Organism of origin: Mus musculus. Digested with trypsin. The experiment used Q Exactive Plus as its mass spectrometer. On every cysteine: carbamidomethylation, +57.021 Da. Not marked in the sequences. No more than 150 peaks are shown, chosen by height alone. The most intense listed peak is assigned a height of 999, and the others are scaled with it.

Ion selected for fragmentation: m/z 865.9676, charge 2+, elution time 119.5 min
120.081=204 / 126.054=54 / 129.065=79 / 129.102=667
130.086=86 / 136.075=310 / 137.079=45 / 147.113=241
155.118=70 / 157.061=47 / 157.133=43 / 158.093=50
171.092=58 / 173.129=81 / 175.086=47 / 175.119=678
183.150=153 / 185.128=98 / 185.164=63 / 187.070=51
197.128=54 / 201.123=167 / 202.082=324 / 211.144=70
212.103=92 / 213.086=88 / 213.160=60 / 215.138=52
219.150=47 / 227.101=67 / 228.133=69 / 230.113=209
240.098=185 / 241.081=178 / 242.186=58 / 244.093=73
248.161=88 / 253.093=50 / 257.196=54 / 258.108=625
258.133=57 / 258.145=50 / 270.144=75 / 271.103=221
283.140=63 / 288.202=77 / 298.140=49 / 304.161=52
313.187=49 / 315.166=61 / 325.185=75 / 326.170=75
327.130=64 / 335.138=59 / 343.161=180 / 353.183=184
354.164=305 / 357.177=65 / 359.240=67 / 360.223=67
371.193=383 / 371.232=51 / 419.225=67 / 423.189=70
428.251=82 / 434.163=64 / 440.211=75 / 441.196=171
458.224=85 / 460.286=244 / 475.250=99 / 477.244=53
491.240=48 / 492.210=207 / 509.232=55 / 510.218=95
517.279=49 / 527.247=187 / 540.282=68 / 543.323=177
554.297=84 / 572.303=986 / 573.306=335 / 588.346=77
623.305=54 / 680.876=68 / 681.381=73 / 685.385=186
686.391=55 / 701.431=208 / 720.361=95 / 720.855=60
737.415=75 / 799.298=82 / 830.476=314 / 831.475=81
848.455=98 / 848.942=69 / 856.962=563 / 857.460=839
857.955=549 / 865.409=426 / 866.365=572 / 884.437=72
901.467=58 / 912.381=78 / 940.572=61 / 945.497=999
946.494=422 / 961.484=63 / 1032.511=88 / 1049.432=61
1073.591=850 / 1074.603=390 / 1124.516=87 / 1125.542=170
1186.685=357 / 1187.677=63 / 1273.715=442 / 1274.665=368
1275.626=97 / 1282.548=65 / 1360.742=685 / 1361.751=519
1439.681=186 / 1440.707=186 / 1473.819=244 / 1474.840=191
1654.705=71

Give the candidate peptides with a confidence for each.
1. QEISSLKDELQTALR (confidence 0.99)

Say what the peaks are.
157.133 AL-CO internal, 158.093 y1-NH3+, 173.129 IS-CO internal, 175.119 y1+, 185.128 AL internal, 201.123 IS internal, 230.113 a2+, 240.098 b2-H2O+, 241.081 b2-NH3+, 242.186 LK internal, 258.108 b2+, 288.202 y2+, 353.183 b3-H2O+, 354.164 b3-NH3+, 359.240 y3+, 371.193 b3+, 440.211 b4-H2O+, 441.196 b4-NH3+, 458.224 b4+, 460.286 y4+, 527.247 b5-H2O+, 572.303 b10++, 588.346 y5+, 680.876 y12++, 681.381 y12++ isotope, 701.431 y6+, 737.415 y13++, 830.476 y7+, 831.475 y7+ isotope, 856.962 precursor-H2O++, 857.460 precursor-NH3++, 857.955 precursor-NH3++ isotope, 884.437 b8-NH3+, 901.467 b8+, 945.497 y8+, 946.494 y8+ isotope, 1073.591 y9+, 1074.603 y9+ isotope, 1186.685 y10+, 1273.715 y11+, 1360.742 y12+, 1361.751 y12+ isotope, 1473.819 y13+

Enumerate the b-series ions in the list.
b2, b3, b4, b8 and b10.

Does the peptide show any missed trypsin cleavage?
The peptide has 1, after K7.